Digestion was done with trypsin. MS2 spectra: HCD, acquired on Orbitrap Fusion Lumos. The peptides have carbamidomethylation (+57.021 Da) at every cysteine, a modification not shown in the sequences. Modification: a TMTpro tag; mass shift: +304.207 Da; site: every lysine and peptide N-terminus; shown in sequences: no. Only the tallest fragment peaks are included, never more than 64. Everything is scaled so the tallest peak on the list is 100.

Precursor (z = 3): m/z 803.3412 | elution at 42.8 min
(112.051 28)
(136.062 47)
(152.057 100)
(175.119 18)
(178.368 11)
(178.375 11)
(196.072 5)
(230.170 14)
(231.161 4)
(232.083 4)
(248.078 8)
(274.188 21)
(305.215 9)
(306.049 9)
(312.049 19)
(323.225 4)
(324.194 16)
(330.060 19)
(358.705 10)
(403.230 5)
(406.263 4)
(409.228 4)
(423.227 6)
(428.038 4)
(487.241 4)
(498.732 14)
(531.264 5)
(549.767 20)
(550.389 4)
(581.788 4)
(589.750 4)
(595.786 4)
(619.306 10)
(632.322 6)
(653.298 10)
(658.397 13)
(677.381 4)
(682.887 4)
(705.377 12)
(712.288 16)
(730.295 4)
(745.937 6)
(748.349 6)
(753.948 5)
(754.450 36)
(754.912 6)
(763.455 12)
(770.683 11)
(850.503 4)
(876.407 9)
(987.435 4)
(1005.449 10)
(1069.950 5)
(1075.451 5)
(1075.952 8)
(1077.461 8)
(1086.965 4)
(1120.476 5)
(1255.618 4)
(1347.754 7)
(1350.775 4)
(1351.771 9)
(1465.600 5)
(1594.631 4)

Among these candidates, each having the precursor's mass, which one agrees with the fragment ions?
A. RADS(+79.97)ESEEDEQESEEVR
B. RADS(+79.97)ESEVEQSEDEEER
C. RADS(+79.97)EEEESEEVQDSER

Answer: A
Looking at matched b and y ions, we get 12 for A, 5 for B and 5 for C.

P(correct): 99%
Assignments:
mz,ion
274.188,y2
175.119,y1
324.194,b3^2
770.683,prec-H3PO4^3
619.306,y5
653.298,b9-H3PO4^2
358.705,b4-H3PO4^2
1005.449,y8
876.407,y7
305.215,cleaved tag
423.227,b5-H3PO4^2
748.349,y6
403.230,y3
1465.600,y12
531.264,b7-H3PO4^2
1120.476,y9
987.435,y8-H2O
595.786,b8-H3PO4^2
1594.631,y13
231.161,b1^2